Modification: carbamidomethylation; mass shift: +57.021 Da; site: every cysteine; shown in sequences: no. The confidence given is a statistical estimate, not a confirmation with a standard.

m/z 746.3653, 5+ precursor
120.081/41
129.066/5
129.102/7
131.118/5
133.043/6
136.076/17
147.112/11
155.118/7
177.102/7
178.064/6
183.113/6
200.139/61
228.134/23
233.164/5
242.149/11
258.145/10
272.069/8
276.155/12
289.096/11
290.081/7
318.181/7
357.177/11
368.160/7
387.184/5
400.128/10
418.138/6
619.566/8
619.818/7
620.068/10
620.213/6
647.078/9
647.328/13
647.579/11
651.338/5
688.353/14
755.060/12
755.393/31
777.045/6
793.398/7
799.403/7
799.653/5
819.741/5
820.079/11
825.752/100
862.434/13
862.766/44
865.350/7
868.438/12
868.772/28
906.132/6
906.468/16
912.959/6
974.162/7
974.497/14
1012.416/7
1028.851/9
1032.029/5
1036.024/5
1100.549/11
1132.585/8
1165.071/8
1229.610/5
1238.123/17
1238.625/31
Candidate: NIECQYGFIQPDSLPFRFASGGGRELHFVEEK
Match probability: 0.90
PTMs: only the fixed ones | Theoretical neutral mass: 3726.7889 Da | Explained intensity: 71% | Backbone bonds with an ion: 13 of 31 | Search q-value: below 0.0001 | From protein: Transcription initiation factor TFIID subunit 6 (LOC113492730, A0A7E5VCY3) | Neutral mass: 3726.790 Da
Peaks accounted for:
ion	m/z
y22³⁺	825.752
a2	200.139
imm. F	120.081
y22²⁺ iso1	1238.625
y20³⁺ iso1	755.393
y23³⁺ iso1	868.772
b2	228.134
y22²⁺	1238.123
imm. Y	136.076
y24³⁺ iso1	906.468
y17-H2O²⁺	974.497
y18³⁺	688.353
y23³⁺	868.438
y2	276.155
y20³⁺	755.060
internal CQ	289.096
y1	147.112
internal IQ	242.149
b3	357.177
internal ECQ-H2O	400.128
y2-H2O	258.145
internal EC-H2O	272.069
b7	865.350
b8	1012.416
y1-H2O	129.102
internal YGF	368.160
y26³⁺	974.162
y21³⁺	793.398
internal EC	290.081
internal GFI	318.181
y24³⁺	906.132
imm. C(cam)	133.043
internal ECQ	418.138
y22-NH3²⁺	1229.610
y5	651.338
y18²⁺	1032.029
y3-H2O	387.184

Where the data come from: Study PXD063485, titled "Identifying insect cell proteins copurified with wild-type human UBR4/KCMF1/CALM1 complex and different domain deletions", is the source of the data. The sample originates from Trichoplusia ni. Conditions of this sample: strain: High Five cells; material: purified recombinant human UBR4/KCMF1/CALM1 complex with copurified insect proteins; extract: HisTrap affinity and size-exclusion purification. Digest: trypsin. Acquired on Orbitrap Exploris 480 with HCD.